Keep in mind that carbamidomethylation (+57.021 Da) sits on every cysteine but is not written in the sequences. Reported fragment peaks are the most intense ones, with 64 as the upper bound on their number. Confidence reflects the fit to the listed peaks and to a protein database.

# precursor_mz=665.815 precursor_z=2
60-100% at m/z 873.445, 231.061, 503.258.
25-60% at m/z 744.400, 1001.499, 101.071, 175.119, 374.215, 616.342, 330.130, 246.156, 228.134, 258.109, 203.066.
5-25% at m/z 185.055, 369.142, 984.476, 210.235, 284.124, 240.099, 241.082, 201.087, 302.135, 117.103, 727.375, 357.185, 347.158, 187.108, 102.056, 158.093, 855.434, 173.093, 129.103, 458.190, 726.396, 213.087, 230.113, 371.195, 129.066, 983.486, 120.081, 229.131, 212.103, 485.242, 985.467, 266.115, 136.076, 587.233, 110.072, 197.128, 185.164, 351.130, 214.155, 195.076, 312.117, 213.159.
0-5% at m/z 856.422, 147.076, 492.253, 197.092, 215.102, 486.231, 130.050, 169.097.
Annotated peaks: 175.12 (y1 +R), 246.16 (y2 +A), 374.22 (y3 +Q), 503.26 (y4 +E), 616.34 (y5 +L), 744.40 (y6 +Q), 873.45 (y7 +E), 1001.50 (y8 +Q), 231.06 (b2 +DD), 330.13 (b3 +V), 458.19 (b4 +Q), 587.23 (b5 +E), 158.09 (y1-17), 229.13 (y2-17), 357.19 (y3-17), 486.23 (y4-17), 726.40 (y6-18), 727.38 (y6-17), 855.43 (y7-18), 856.42 (y7-17), 983.49 (y8-18), 984.48 (y8-17), 492.25 (y8-18^2), 312.12 (b3-18), 203.07 (a2), 302.14 (a3), 187.11 (internal-DV-28), 215.10 (internal-DV), 228.13 (internal-VQ), 230.11 (internal-QE-28), 240.10 (internal-QE-18), 258.11 (internal-QE), 371.20 (internal-EQL), 101.07 (imm Q), 102.06 (imm E)
Plausible peptides:
1. DDVQEQLEQAR | 0.99
PTMs: none
Elemental formula: C53H87N17O23
Share of listed intensity explained: 77%
Backbone bonds with an ion: 9 of 10
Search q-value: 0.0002
Protein: peptidylprolyl isomerase (H16_A1514, Q0KBH5)
Location: 81-91
Species: Cupriavidus necator
Residues whose order the peaks leave open: none

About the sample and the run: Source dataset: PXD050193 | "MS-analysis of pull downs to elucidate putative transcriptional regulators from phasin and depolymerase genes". The sample originates from Cupriavidus necator H16. Recorded for this sample: strain: Re2058/pCB113 (derived from H16); material: promoter pull-down eluate from crude protein extract; medium: mineral salts medium with canola oil and urea; treatment: promoter DNA pull-down. Proteins were cut into peptides with trypsin. What were the spectra measured on? Q Exactive HF. Fragments with a clear isotope pattern were recalculated as singly charged ions.